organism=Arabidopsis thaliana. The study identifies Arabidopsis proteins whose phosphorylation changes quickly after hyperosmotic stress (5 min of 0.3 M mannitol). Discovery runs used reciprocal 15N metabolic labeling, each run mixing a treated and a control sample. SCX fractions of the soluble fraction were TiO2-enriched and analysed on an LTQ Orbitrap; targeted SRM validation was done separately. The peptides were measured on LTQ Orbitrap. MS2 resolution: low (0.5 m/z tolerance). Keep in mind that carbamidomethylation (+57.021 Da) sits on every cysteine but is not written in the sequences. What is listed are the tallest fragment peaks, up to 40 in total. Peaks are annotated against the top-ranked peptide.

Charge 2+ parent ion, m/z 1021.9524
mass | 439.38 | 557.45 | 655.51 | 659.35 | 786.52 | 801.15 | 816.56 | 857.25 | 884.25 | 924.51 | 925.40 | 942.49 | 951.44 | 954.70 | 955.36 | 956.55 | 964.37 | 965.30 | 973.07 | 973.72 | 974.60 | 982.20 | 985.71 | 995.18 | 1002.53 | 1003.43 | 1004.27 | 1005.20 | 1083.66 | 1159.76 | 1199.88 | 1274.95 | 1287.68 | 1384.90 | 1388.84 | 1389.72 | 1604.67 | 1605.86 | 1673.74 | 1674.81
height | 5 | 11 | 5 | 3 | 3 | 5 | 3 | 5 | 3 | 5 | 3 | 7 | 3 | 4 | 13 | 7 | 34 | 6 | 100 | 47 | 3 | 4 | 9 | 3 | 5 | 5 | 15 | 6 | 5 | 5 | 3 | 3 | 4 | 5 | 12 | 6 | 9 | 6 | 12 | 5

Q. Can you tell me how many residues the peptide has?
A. Length: 18 residues.

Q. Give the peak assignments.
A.
mz,ion
439.38,y3 +S(+79.97)PR
655.51,y5 +TD
955.36,y8 +AND
1083.66,y9 +K
1384.90,y12 +STL
801.15,y14 2+ +SE
659.35,b6
1159.76,b11
1388.84,b13 +ND
1604.67,b15 +TD
557.45,y5-H3PO4
786.52,y7-H3PO4
985.71,y9-H3PO4
1199.88,y11-H3PO4
816.56,y15-H3PO4 2+
942.49,b9-H2O
1673.74,b16-H3PO4
973.07,precursor-H3PO4 2+
956.55,y8 isotope
1389.72,b13 isotope
1605.86,b15 isotope
1674.81,b16-H3PO4 isotope

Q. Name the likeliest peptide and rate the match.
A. ALEESESTLKANDTDS(+79.97)PR [99%]

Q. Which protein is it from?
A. Protein WEAK CHLOROPLAST MOVEMENT UNDER BLUE LIGHT 1 (WEB1, O48724), residues 618 to 635.

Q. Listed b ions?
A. b6, b11, b13 and b15.

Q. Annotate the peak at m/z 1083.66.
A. The peak at m/z 1083.66 is the ion y9, which here means the last 9 residues (KANDTDSPR), charge 1+.

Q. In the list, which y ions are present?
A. y3, y5, y8, y9, y12 and y14.